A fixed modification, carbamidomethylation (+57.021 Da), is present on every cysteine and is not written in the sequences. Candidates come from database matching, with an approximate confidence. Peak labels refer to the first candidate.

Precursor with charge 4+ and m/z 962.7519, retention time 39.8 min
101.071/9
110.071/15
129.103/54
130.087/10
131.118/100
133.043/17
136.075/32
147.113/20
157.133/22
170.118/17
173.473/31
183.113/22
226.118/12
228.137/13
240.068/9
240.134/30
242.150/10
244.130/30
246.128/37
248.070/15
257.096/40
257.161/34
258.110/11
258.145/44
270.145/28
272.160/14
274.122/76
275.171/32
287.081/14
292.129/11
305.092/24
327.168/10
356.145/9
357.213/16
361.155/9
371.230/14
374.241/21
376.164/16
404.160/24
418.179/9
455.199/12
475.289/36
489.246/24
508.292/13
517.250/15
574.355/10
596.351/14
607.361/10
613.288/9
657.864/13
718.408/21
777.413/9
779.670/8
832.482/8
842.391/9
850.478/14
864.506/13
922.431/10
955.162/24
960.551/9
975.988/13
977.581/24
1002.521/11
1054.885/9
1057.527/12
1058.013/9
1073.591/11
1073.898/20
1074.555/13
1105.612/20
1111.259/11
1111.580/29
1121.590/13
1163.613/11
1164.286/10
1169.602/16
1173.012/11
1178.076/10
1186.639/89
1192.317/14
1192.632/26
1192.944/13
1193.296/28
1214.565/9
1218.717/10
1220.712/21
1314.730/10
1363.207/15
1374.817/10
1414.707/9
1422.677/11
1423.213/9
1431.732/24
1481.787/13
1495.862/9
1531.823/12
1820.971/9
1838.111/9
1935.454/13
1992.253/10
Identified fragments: imm(Q) = 101.071; imm(H) = 110.071; y(1)-H2O = 129.103; y(1)-NH3 = 130.087; imm(C(cam)) = 133.043; imm(Y) = 136.075; y(1) = 147.113; internal SGV-H2O = 226.118; internal SGV = 244.130; a(2) = 246.128; y(2)-H2O = 257.161; y(2)-NH3 = 258.145; internal LGT = 272.160; b(2) = 274.122; y(2) = 275.171; internal CSG-H2O = 287.081; internal CSG = 305.092; internal PEE = 356.145; y(3)-NH3 = 357.213; b(3) = 361.155; internal GK(+86.04)V = 371.230; y(3) = 374.241; internal CSGV = 404.160; b(4) = 418.179; y(4) = 475.289; internal VHGK(+86.04) = 508.292; b(5) = 517.250; y(5) = 574.355; internal PEELGS = 613.288; y(12)++ = 657.864; y(7) = 718.408; y(9) = 960.551; y(17)++ = 975.988; y(18)++ = 1057.527; y(29)+++ = 1111.259; y(11)-NH3 = 1169.602; y(20)++ = 1178.076; y(11) = 1186.639; y(32)+++ = 1192.317; y(12) = 1314.730; y(23)++ = 1363.207; y(24)-NH3++ = 1423.213; y(24)++ = 1431.732
Rank 1: LCSGVLGTVVHGK(+86.04)VLQYYQESEKPEELGSVTVQK
Conf.: strong
Elemental formula: C170H275N43O56S; Monoisotopic mass: 3846.9714 Da; Error: +1.9 ppm; Bonds covered: 18 of 33; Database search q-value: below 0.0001; Source protein: Mitochondrial carrier homolog 2 (Mtch2, Q791V5); Position in protein: 78-111; Species: Mus musculus; Stretches of unproven order: L1-C2, L6-V10, G12-V14, L15-Q16, Y18-E22, P24-E25, E26-L27, G28-S29

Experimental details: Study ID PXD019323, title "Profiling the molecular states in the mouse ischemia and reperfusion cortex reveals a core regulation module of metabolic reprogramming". The biological material was derived from Mus musculus. The sample was digested using trypsin. Fragmentation was carried out by HCD, with Q Exactive Plus as the instrument.